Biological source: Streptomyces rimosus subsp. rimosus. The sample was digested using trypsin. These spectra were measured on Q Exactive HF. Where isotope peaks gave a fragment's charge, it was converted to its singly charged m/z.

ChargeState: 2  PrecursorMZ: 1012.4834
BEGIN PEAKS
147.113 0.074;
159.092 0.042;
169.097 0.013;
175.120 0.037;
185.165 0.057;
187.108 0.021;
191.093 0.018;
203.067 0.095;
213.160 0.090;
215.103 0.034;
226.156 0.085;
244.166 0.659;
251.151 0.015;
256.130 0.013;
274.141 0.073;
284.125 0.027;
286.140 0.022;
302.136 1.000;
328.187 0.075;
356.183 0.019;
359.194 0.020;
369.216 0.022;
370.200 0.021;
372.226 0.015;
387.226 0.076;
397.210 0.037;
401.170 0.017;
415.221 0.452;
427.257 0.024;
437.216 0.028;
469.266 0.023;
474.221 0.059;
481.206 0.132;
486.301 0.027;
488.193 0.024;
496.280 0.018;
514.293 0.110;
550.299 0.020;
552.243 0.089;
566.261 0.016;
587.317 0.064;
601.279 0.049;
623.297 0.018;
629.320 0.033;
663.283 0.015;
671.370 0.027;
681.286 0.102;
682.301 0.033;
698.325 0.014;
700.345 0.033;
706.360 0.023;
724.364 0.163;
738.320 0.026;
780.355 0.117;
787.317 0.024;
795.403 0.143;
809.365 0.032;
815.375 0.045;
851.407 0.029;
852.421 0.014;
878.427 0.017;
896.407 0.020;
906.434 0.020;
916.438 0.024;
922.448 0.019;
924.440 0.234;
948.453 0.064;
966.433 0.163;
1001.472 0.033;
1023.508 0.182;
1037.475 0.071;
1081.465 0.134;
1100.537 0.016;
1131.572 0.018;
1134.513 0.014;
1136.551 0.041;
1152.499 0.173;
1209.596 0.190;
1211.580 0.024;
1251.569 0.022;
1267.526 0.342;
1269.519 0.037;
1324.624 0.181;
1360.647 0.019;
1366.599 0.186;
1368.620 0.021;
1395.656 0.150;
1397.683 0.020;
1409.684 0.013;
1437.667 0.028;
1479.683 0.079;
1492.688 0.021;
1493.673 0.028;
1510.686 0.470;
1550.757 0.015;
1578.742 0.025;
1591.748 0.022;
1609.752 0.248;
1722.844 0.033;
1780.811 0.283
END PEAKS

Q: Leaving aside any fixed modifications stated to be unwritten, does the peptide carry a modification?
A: The answer is no.

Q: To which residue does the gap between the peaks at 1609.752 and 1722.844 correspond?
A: The match is leucine or isoleucine (L/I): gap 113.092, residue mass 113.084.

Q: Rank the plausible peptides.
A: {"SDVLVDADWVEAHIDDPK": 0.99}

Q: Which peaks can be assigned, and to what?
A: 147.113 y1 | 159.092 W immonium | 185.165 internal VL-CO | 187.108 internal DV-CO | 203.067 b2 | 213.160 internal VL | 215.103 internal DV | 226.156 y2-H2O | 244.166 y2 | 251.151 internal HI | 274.141 a3 | 284.125 b3-H2O | 286.140 internal VDA | 302.136 b3 | 328.187 internal DVL | 359.194 y3 | 387.226 a4 | 397.210 b4-H2O | 401.170 internal VDAD | 415.221 b4 | 427.257 internal DVLV | 437.216 internal VEAH | 474.221 y4 | 481.206 internal HIDD | 496.280 b5-H2O | 514.293 b5 | 629.320 b6 | 698.325 y12 2+ | 700.345 b7 | 706.360 y6-H2O | 724.364 y6 | 795.403 y7 | 815.375 b8 | 906.434 y8-H2O | 924.440 y8 | 1001.472 b9 | 1023.508 y9 | 1100.537 b10 | 1209.596 y10 | 1324.624 y11 | 1395.656 y12 | 1437.667 b13 | 1492.688 y13-H2O | 1493.673 y13-NH3 | 1510.686 y13 | 1550.757 b14 | 1591.748 y14-H2O | 1609.752 y14 | 1722.844 y15 | 1780.811 b16

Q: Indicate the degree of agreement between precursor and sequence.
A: The computed m/z is 1012.4840; the error is therefore -0.6 ppm.